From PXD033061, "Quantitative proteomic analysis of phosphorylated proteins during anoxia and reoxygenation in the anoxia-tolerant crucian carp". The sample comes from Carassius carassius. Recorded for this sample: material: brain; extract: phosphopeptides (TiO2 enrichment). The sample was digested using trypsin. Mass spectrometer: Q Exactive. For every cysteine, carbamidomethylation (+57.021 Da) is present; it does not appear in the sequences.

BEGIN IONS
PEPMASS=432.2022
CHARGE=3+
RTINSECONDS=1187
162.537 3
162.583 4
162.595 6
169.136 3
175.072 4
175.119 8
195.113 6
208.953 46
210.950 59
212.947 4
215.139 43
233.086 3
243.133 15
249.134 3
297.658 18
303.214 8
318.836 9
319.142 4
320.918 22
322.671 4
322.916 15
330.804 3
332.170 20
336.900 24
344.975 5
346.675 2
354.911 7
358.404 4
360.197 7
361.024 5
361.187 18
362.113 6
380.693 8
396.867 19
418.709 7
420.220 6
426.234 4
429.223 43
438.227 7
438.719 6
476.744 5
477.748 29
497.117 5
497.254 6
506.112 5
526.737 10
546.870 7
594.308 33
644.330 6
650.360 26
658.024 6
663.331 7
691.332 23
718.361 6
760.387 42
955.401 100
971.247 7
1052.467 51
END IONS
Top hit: LEPPPS[+79.9663]PHANR, almost certain
Mods: phosphorylation on S6; Error: -1.5 ppm; Share of listed intensity explained: 53%; Neutral mass: 1293.585 Da
Ions assigned: 175.12 is y1 +R | 360.20 is y3 +AN | 497.25 is y4 +H | 249.13 is y4 2+ | 594.31 is y5 +P | 297.66 is y5 2+ | 955.40 is y8 +PPS[+79.9663] | 319.14 is y8 3+ | 1052.47 is y9 +P | 526.74 is y9 2+ | 243.13 is b2 +LE | 663.33 is y6-H3PO4 | 332.17 is y6-H3PO4 2+ | 760.39 is y7-H3PO4 | 380.69 is y7-H3PO4 2+ | 429.22 is y8-H3PO4 2+ | 477.75 is y9-H3PO4 2+ | 215.14 is a2 | 195.11 is int PP